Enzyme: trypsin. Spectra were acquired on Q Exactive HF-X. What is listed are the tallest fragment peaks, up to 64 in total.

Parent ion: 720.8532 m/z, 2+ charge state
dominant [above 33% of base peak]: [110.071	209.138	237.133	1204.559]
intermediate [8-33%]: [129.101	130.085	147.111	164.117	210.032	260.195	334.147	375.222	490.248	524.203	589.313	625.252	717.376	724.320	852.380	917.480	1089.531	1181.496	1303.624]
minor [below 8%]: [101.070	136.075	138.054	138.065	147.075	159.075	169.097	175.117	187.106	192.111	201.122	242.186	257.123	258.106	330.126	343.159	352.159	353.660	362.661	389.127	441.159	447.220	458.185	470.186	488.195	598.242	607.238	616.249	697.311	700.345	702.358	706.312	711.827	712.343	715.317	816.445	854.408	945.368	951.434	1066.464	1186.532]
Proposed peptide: HVDGDTVQVDDLK
Chance of being right: 99%
Modified residues: none
Molecular formula: C60H97N17O24
Calculated monoisotopic mass: 1439.6892 Da
Mass error: +1.8 ppm
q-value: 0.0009
Precursor neutral mass: 1439.692 Da
Stretches of unproven order: G4-D5
Annotation: 209.138 a2 | 110.071 Imm-H | 237.133 b2 | 1204.559 y11 | 147.111 y1 | 260.195 y2 | 129.101 y1-H2O | 1181.496 b11 | 130.085 y1-NH3 | 724.320 b7 | 1089.531 y10 | 852.380 b8 | 490.248 y4 | 589.313 y5 | 375.222 y3 | 1303.624 y12 | 917.480 y8 | 625.252 b6 | 717.376 y6 | 524.203 b5 | 334.147 b3-H2O | 352.159 b3 | 458.185 int QVDD | 700.345 y6-NH3 | 101.070 Imm-Q | 330.126 int VDD | 201.122 int TV | 706.312 b7-H2O | 389.127 int DGDT | 1066.464 b10 | 242.186 y2-H2O | 607.238 b6-H2O | 343.159 int QVD | 353.660 b7-H2O++ | 362.661 b7++ | 816.445 y7